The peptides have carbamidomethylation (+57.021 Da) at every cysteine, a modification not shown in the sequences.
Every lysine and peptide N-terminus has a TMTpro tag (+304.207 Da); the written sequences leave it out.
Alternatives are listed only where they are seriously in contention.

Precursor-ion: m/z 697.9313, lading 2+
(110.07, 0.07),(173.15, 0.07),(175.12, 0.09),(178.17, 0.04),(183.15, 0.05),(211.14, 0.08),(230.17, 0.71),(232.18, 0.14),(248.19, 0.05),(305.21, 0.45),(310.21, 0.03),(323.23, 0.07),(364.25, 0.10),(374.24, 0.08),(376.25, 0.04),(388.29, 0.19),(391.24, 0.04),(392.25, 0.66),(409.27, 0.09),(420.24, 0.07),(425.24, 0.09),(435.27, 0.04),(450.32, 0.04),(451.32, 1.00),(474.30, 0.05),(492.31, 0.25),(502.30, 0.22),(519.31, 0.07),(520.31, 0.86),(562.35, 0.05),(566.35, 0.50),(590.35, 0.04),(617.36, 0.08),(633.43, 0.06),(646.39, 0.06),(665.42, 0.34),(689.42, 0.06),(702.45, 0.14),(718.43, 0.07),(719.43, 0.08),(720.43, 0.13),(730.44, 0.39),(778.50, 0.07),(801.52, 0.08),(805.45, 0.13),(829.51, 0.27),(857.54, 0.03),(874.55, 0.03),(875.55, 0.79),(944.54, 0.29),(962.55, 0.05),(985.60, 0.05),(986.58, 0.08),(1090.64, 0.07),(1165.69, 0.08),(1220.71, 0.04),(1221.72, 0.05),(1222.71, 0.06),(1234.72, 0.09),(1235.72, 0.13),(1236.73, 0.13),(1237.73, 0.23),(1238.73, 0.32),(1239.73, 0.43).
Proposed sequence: SQPLVDK
Match probability: 0.99
Modified residues: only the fixed ones
Formula: C50[13C]14H109N11[15N]4O18
Calculated monoisotopic mass: 1393.8426 Da
Precursor error: +3.9 ppm
Bonds covered: 6 of 6
Measured neutral mass: 1393.848 Da
Peak annotations: 183.15 = internal PL-CO | 211.14 = internal PL | 305.21 = tag ion | 310.21 = internal PLV | 364.25 = a1 | 392.25 = b1 | 425.24 = internal PLVD | 451.32 = y1 | 492.31 = a2 | 502.30 = b2-H2O | 520.31 = b2 | 566.35 = y2 | 617.36 = b3 | 665.42 = y3 | 689.42 = prec-NH3++ | 702.45 = a4 | 730.44 = b4 | 778.50 = y4 | 801.52 = a5 | 829.51 = b5 | 857.54 = y5-H2O | 875.55 = y5 | 944.54 = b6 | 985.60 = y6-H2O | 986.58 = y6-NH3

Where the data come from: Origin (species): Arabidopsis thaliana. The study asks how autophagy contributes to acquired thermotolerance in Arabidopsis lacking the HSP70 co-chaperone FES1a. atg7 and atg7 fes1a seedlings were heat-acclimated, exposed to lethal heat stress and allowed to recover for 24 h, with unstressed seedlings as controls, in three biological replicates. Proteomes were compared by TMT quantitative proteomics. Sample details: material: seedlings; medium: MS solid medium. The protein sample was treated with trypsin for digestion. MS instrument: Q Exactive HF | fragmentation: HCD.